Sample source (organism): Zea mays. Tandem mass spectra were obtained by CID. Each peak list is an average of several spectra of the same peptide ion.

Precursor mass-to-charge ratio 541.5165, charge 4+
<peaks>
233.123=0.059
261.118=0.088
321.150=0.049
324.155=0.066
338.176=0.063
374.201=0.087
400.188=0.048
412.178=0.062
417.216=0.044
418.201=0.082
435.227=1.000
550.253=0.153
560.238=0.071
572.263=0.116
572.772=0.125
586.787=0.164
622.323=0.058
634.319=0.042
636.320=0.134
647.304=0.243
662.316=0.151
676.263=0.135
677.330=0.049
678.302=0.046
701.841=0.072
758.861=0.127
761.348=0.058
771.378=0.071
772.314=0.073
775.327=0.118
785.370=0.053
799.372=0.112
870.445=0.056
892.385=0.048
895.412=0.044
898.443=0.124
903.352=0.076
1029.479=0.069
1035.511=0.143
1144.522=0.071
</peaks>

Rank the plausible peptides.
{"YPIPQGEIHHVMNPDPYR": "98%"}

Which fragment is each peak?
{"233.123": "a2", "261.118": "b2", "321.150": "y2-NH3", "324.155": "y5 2+", "338.176": "y2", "374.201": "b3", "412.178": "PQGE internal", "417.216": "y3-H2O", "418.201": "y3-NH3", "435.227": "y3", "550.253": "y4", "586.787": "b10 2+", "636.320": "b11 2+", "647.304": "y5", "662.316": "PQGEIH internal", "701.841": "b12 2+", "758.861": "b13 2+", "761.348": "y6", "785.370": "b7", "870.445": "a8", "892.385": "y7", "895.412": "y15 2+", "898.443": "b8", "1035.511": "b9"}